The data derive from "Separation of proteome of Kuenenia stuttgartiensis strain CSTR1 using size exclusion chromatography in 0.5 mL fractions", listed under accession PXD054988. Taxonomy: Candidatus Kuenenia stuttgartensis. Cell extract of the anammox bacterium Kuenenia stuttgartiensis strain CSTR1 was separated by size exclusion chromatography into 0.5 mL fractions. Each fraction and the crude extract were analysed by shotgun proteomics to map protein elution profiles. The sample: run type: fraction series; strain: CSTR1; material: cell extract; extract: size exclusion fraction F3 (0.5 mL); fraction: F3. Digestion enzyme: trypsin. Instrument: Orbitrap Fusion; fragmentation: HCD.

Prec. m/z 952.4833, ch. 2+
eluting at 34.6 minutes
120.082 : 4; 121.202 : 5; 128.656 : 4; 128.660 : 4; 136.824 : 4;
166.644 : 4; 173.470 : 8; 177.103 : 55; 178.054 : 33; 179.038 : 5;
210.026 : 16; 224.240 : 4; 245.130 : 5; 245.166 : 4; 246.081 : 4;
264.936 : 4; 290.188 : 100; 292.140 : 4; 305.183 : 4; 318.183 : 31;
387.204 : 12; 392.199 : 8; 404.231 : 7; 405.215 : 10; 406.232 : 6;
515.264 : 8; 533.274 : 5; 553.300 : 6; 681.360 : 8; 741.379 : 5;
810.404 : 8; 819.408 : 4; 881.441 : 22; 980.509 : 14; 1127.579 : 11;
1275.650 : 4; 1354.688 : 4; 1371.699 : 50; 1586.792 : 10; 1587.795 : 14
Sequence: (+57.02)-FLSQPFFVAEQFTGTK, probability 0.70
Neutral mass: 1902.952 Da
Peak identities:
305.183	y3
406.232	y4
553.300	y5
681.360	y6
810.404	y7
881.441	y8
980.509	y9
1127.579	y10
1371.699	y12
1586.792	y14
318.183	b2
405.215	b3
533.274	b4
741.379	y13-H2O++
387.204	b3-H2O
515.264	b4-H2O
177.103	a1
290.188	a2
245.130	PF internal
392.199	PFF internal
120.082	F immonium
1587.795	y14 13C